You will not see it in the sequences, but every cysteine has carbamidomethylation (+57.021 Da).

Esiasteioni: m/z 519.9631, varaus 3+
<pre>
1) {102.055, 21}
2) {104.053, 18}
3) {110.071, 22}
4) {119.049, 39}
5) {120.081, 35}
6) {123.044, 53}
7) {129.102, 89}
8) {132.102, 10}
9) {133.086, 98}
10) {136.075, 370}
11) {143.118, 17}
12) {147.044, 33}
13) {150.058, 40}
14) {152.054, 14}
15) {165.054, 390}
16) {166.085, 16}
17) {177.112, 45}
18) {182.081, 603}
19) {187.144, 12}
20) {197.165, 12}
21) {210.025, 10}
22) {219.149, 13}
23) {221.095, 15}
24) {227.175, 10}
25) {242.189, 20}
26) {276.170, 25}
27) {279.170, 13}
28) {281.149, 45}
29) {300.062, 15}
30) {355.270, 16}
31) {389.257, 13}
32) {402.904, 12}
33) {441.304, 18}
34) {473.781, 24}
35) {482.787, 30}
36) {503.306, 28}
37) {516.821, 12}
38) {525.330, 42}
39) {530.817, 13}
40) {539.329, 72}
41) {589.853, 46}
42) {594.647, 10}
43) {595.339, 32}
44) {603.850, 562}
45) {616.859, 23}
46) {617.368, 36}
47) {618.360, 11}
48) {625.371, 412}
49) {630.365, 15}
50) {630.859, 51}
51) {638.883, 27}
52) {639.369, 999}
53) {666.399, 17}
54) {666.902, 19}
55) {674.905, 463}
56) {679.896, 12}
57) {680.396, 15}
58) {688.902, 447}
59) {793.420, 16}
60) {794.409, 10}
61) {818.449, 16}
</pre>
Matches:
- KRREPLPSLEAVY: 99%
Formula: C70H116N20O20
Calculated monoisotopic mass: 1556.8675 Da
Explained intensity: 59%
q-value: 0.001
Protein match: Syntaxin-binding protein 1 (STXBP1, P61764)
Protein positions: 63-75
Stretches of unproven order: K1-R3, E4-S8
Peak labels: 639.369 b_11^2+; 182.081 y_1; 603.850 b_10^2+; 688.902 b_12^2+; 136.075 immonium Y; 539.329 b_9^2+; 630.859 b_11-NH3^2+; 281.149 y_2; 595.339 b_10-NH3^2+; 482.787 b_8^2+; 473.781 b_8-H2O^2+; 102.055 immonium E; 441.304 b_3; 680.396 b_12-NH3^2+; 630.365 b_11-H2O^2+; 530.817 b_9-NH3^2+; 679.896 b_12-H2O^2+

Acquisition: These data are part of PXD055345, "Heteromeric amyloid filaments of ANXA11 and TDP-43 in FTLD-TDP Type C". This one is from Homo sapiens. Sample conditions: material: prefrontal cortex, sarkosyl-insoluble filament extract; clinical group: FTLD-TDP type C; extract: sarkosyl-insoluble, chymotrypsin digest; fraction: 4. Digestion: chymotrypsin. Spectra from Q Exactive Plus, fragmentation method HCD.